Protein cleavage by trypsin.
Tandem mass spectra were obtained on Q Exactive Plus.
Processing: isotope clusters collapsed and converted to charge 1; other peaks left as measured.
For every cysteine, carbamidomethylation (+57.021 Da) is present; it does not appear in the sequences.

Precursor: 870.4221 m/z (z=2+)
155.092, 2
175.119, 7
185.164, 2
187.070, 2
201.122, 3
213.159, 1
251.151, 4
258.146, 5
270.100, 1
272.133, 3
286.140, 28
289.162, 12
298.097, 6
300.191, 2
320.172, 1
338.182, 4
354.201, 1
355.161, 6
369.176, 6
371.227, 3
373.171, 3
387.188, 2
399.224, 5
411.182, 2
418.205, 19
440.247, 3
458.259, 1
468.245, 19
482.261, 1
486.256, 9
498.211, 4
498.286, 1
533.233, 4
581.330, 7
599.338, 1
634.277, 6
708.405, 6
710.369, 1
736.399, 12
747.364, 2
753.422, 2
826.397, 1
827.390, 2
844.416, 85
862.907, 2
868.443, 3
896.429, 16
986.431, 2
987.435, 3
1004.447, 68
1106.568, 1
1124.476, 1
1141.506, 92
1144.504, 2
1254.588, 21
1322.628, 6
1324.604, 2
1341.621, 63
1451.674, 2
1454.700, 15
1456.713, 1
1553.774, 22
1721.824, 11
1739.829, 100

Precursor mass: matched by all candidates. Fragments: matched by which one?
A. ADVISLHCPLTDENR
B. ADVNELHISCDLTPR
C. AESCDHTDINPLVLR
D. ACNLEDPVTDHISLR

The answer is A. Per candidate, the matched b and y ions number 22 for A, 5 for B, 1 for C and 1 for D.

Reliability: 0.99
Interpreted peaks:
ion	m/z
y1	175.119
int. VI-CO	185.164
b2	187.070
int. IS	201.122
int. VI	213.159
int. LH	251.151
a3	258.146
int. HC-CO	270.100
y2-NH3	272.133
b3	286.140
y2	289.162
int. HC	298.097
int. VIS	300.191
int. SLH-H2O	320.172
int. SLH	338.182
a4	371.227
b4	399.224
int. LHC	411.182
y3	418.205
a5	458.259
b5-H2O	468.245
b5	486.256
int. SLHC	498.211
y4	533.233
b6-H2O	581.330
b6	599.338
y5	634.277
a7	708.405
b7	736.399
y6	747.364
y7-H2O	826.397
y7-NH3	827.390
y7	844.416
b8	896.429
y8-H2O	986.431
y8	1004.447
b10	1106.568
y9-NH3	1124.476
y9	1141.506
y10	1254.588
y11-NH3	1324.604
y11	1341.621
b13	1451.674
y12	1454.700
y13	1553.774
parent	1739.829